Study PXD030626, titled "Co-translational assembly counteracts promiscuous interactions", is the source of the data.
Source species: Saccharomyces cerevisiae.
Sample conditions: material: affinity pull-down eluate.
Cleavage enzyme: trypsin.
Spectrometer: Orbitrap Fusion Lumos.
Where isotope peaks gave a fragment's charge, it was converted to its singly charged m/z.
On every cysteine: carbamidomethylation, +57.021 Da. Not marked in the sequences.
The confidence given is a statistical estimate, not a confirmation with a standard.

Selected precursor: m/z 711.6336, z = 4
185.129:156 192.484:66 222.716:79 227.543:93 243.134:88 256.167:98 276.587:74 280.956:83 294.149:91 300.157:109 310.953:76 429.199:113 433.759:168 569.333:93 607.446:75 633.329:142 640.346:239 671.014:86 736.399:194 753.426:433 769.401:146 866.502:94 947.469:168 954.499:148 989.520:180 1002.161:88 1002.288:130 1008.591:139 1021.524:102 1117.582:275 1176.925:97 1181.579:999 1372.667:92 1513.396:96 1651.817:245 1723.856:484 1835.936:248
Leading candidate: IANAAAQLIAAIADIELPHGAWPELM(ox)K
Match confidence: 90%
Calculated mass: 2842.5051 Da; Share of listed intensity explained: 64%; Bond coverage: 10 of 26; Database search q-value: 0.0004; Source protein: Importin subunit beta-1 (KAP95, Q06142); Species: Saccharomyces cerevisiae; Measured neutral mass: 2842.505 Da
Annotated peaks:
y10 1181.579
b8 753.426
y10-64 1117.582
y16 1835.936
y14 1651.817
b7 640.346
b8-17 736.399
y18^2 989.520
y8 947.469
b2 185.129
y5 633.329
b11 1008.591
internal ADIE 429.199
internal IAD 300.157
internal IAA 256.167
y5-64 569.333
y2 294.149
internal IE 243.134